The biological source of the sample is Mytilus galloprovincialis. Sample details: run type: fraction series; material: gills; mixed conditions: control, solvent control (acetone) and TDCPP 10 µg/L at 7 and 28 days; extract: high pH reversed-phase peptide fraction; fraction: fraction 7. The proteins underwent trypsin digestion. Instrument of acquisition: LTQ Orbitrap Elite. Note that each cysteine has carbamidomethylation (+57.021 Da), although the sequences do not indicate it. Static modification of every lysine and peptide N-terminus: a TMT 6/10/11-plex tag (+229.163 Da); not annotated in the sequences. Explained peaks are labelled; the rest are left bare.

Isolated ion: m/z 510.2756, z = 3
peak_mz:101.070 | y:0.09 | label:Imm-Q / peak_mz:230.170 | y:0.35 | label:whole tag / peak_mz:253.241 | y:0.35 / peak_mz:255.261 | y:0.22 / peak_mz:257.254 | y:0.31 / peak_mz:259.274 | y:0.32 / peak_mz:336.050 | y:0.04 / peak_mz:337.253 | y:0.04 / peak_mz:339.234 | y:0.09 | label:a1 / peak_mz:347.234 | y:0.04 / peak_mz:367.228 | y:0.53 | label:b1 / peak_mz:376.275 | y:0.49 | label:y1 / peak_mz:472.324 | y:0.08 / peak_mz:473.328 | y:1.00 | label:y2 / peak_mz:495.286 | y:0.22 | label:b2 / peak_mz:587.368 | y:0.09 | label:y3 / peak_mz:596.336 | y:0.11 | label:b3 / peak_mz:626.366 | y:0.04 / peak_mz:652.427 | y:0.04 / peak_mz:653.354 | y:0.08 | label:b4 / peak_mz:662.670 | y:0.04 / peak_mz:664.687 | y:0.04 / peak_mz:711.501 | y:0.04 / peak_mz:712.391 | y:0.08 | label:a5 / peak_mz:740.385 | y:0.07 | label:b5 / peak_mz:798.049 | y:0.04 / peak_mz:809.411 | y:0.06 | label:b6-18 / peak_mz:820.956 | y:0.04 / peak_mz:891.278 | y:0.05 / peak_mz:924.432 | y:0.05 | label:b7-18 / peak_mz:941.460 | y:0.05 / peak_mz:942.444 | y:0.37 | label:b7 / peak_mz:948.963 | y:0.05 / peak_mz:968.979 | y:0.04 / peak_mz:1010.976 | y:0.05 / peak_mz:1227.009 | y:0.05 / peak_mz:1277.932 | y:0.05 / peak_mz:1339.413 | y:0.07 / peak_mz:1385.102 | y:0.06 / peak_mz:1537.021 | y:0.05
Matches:
  HQTGSSDNPK	99%
PTMs: only the fixed ones | Chemical formula: C58[13C]8H107N17[15N]2O22 | Theoretical neutral mass: 1527.8047 Da | Cleavages seen: 8 of 9 | Source protein: Cilia- and flagella-associated protein 54 (MGAL_10B075057, A0A8B6BSB9) | Neutral mass: 1527.805 Da